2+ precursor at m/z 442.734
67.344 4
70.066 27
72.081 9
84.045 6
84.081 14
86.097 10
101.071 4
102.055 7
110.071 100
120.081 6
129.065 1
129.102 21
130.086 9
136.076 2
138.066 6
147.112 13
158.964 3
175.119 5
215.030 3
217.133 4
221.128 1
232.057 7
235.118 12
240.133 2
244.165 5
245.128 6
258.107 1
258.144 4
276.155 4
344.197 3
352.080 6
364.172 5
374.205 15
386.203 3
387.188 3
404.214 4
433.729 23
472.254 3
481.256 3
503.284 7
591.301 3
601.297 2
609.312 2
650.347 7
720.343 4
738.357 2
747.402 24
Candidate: HPFVQEK
P(correct): 0.99
PTMs: none
Monoisotopic mass: 883.4552 Da
Source protein: Beta-adducin (ADD2, P35612)
Residues: 385-391
Measured neutral mass: 883.453 Da
Annotated peaks: [(110.071, "imm(H)"), (70.066, "imm(P)"), (747.402, "y6"), (433.729, "parent-H2O++"), (129.102, "y1-H2O"), (374.205, "y6++"), (84.081, "imm(K-NH3)"), (147.112, "y1"), (235.118, "b2"), (72.081, "imm(V)"), (130.086, "y1-NH3"), (650.347, "y5"), (503.284, "y4"), (102.055, "imm(E)"), (245.128, "int(PF)"), (120.081, "imm(F)"), (84.045, "imm(E-H2O)"), (364.172, "b3-H2O"), (258.144, "y2-H2O"), (217.133, "int(PF-CO)"), (404.214, "y3"), (276.155, "y2"), (101.071, "imm(Q)"), (720.343, "b6-H2O"), (387.188, "y3-NH3"), (472.254, "int(PFVQ)"), (344.197, "int(PFV)"), (591.301, "b5-H2O"), (386.203, "y3-H2O"), (481.256, "b4"), (601.297, "int(PFVQE)"), (609.312, "b5"), (738.357, "b6"), (258.107, "int(QE)")]

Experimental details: Source species: Homo sapiens. Sample conditions: strain: M9-ENL1; material: cell lysate; extract: neutravidin pull-down with biotinylated micheliolide probe. The sample was digested using trypsin. Acquisition details: instrument Q Exactive Plus, fragmentation HCD.